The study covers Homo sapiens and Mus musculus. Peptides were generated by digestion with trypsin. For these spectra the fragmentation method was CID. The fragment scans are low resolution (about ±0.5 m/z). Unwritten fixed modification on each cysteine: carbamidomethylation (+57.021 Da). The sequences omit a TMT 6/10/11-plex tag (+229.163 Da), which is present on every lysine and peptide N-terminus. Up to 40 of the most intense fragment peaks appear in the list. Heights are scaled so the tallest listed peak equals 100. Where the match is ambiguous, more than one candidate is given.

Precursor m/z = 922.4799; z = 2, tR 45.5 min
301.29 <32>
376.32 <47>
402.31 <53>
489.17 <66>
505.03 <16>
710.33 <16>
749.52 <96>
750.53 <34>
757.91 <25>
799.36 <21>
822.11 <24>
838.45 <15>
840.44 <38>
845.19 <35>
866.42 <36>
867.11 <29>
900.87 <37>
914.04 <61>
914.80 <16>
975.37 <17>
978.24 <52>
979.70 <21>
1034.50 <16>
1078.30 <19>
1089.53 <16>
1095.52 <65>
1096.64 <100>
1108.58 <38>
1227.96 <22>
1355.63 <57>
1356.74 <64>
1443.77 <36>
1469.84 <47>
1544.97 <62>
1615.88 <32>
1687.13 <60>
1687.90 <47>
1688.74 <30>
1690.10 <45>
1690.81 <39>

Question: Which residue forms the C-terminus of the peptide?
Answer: Lysine, i.e. K.

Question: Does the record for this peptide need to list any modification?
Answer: No.

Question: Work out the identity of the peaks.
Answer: 376.32 is y(1) | 749.52 is y(4) | 301.29 is b(1) | 402.31 is b(2) | 866.42 is b(6) | 1095.52 is b(8) | 1355.63 is b(10) | 1089.53 is y(7)-H2O | 838.45 is a(6) | 750.53 is y(4) iso1

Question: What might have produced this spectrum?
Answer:
#1 ATFSTENDMEIK (very high, 99%)

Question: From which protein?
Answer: RB1-inducible coiled-coil protein 1 (Rb1cc1, Q9ESK9, Mus musculus), residues 90 to 101.

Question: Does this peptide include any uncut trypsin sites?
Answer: None present.

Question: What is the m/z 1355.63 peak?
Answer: It is b(10) at m/z 1355.63: the first 10 residues (ATFSTENDME), charge 1+.